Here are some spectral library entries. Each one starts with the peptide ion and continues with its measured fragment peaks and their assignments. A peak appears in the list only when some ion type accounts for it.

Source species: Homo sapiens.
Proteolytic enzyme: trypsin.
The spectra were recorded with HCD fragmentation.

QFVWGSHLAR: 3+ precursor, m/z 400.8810
101.07:6 <a1>;
110.07:38 <immonium H>;
120.08:28 <immonium F>;
159.09:70 <immonium W>;
175.12:35 <y1>;
246.16:25 <y2>;
248.14:5 <a2>;
248.65:35 <y4²⁺>;
258.12:10 <b2-H2O>;
258.16:7 <VW-CO internal>;
259.11:5 <b2-NH3>;
286.15:6 <VW internal>;
292.17:20 <y5²⁺>;
320.68:46 <y6²⁺>;
357.19:6 <b3-H2O>;
358.17:5 <b3-NH3>;
359.24:52 <y3>;
394.88:100 <precursor-H2O³⁺>;
405.21:82 <y7-NH3²⁺>;
413.72:84 <y7²⁺>;
463.25:18 <y8²⁺>;
496.30:21 <y4>;
583.33:8 <y5>;
600.29:8 <b5-H2O>;
640.35:77 <y6>;
687.33:7 <b6-H2O>;
826.43:16 <y7>
Assignment confidence: almost certain

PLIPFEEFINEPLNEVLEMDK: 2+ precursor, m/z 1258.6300
120.08:9 <immonium F>;
129.10:5 <y1-H2O>;
147.11:6 <y1>;
183.15:29 <a2>;
211.14:100 <b2>;
213.16:4 <VL internal>;
217.13:12 <PF-CO internal>;
243.13:5 <LE internal>;
245.13:8 <PF internal>;
262.14:12 <y2>;
324.23:31 <b3>;
374.17:21 <PFE internal>;
393.18:10 <y3>;
503.21:21 <PFEE internal>;
522.22:11 <y4>;
635.31:15 <y5>;
697.39:4 <b6>;
734.38:9 <y6>;
763.36:17 <PFEEFI internal>;
826.43:5 <b7>;
863.42:5 <y7>;
973.51:7 <b8>;
977.46:7 <y8>;
1088.52:8 <y18-NH3²⁺>;
1097.02:17 <y18²⁺>;
1187.59:47 <y10>;
1200.63:5 <b10>;
1201.64:7 <b10 iso1>;
1298.63:5 <y11-H2O>;
1316.65:19 <y11>;
1430.68:33 <y12>;
1543.77:19 <y13>;
1690.83:14 <y14>;
1819.87:6 <y15>;
2193.06:21 <y18>
Assignment confidence: almost certain

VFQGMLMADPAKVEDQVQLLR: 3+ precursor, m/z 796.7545
101.07:31 <immonium Q>;
104.05:13 <immonium M>;
120.08:100 <immonium F>;
175.12:27 <y1>;
186.09:9 <QG internal>;
217.14:7 <ML-CO internal>;
219.15:69 <a2>;
245.13:9 <ML internal>;
247.14:24 <b2>;
276.13:17 <FQ internal>;
288.20:7 <y2>;
297.19:16 <PAK internal>;
302.15:14 <GML internal>;
317.13:13 <QGM internal>;
333.16:8 <FQG internal>;
432.22:8 <b4>;
529.34:12 <y4>;
614.36:14 <y10²⁺>;
628.42:7 <y5>;
640.33:8 <PAKVED internal>;
698.40:72 <y12²⁺>;
755.91:8 <y13²⁺>;
791.43:13 <y14²⁺>;
856.95:33 <y15²⁺>;
871.50:17 <y7>;
913.49:30 <y16²⁺>;
979.02:9 <y17²⁺>;
1000.54:38 <y8>;
1007.53:50 <y18²⁺>;
1063.05:22 <y19-NH3²⁺>;
1071.55:16 <y19²⁺>;
1099.61:36 <y9>;
1227.70:9 <y10>;
1395.80:28 <y12>
Assignment confidence: almost certain

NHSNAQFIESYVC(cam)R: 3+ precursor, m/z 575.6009
101.07:19 <immonium Q>;
102.06:8 <immonium E>;
110.07:39 <immonium H>;
120.08:79 <immonium F>;
136.08:61 <immonium Y>;
175.12:26 <y1>;
262.61:6 <b5²⁺>;
326.64:6 <b6²⁺>;
335.15:7 <y2>;
391.66:5 <b7-NH3²⁺>;
434.22:22 <y3>;
453.18:5 <b4>;
524.22:16 <b5>;
597.28:23 <y4>;
652.28:52 <b6>;
684.31:62 <y5>;
771.35:6 <a7>;
782.32:17 <b7-NH3>;
795.34:15 <y6-H2O>;
799.35:59 <b7>;
813.36:100 <y6>;
926.43:23 <y7>;
1073.50:6 <y8>
Assignment confidence: almost certain